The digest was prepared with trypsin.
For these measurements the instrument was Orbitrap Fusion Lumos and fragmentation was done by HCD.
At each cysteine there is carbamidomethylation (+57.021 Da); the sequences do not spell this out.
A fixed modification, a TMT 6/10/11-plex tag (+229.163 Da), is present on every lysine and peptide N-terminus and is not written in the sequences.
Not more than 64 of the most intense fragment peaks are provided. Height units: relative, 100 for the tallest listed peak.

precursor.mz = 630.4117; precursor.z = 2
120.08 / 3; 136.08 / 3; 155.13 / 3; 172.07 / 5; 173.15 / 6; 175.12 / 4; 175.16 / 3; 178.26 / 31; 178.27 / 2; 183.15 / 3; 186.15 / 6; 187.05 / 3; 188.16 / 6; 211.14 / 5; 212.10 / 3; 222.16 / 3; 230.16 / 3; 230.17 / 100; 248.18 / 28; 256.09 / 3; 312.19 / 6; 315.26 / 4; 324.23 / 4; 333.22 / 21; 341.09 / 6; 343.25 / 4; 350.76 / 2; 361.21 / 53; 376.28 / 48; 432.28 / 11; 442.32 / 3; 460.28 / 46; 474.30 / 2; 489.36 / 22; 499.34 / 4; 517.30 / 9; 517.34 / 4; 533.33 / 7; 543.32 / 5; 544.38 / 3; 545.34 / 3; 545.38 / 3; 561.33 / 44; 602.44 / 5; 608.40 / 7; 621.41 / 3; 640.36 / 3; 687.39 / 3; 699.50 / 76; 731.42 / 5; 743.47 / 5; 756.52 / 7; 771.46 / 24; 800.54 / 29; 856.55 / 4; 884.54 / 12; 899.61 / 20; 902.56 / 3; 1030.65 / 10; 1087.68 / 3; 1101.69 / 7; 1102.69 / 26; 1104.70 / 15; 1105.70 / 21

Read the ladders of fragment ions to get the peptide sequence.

Precursor neutral mass is 1258.809 Da (m/z 630.4117, charge state 2+).

With water plus a proton (19.018) as the starting point, the y ladder from the C-terminus reads:
y1 376.28: +357.26 = K(+229.16)
y2 489.36: +113.08 = L/I
y3 602.44: +113.08 = L/I
y4 699.50: +97.06 = P
y5 800.54: +101.04 = T
y6 899.61: +99.07 = V
MH+ - last y ion: 360.21 = M with the terminal +229.16

b series, reading in from the N-terminus, initial value a proton (1.007):
b1 361.21: +360.20 = M with the terminal +229.16
b2 460.28: +99.07 = V
b3 561.33: +101.05 = T
b5 771.46: +210.13 = a gap (could be L/I + P, in either order)
b6 884.54: +113.08 = L/I
Interval from the last b ion to the full peptide (MH+ less H2O): 357.27 = K(+229.16)

Match = MVTPLIK, mass (calc.) = 1258.809 Da. The masses do not tell L from I, so that choice is not read from the ladders.

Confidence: 0.99
Matched peaks:
183.15	int(PL-CO)
211.14	int(PL)
230.17	cleaved tag
312.19	int(TPL)
324.23	int(PLI)
333.22	a1+
361.21	b1+
376.28	y1+
432.28	a2+
460.28	b2+
489.36	y2+
533.33	a3+
543.32	b3-H2O+
561.33	b3+
602.44	y3+
621.41	precursor-H2O++
640.36	b4-H2O+
699.50	y4+
743.47	a5+
771.46	b5+
800.54	y5+
856.55	a6+
884.54	b6+
899.61	y6+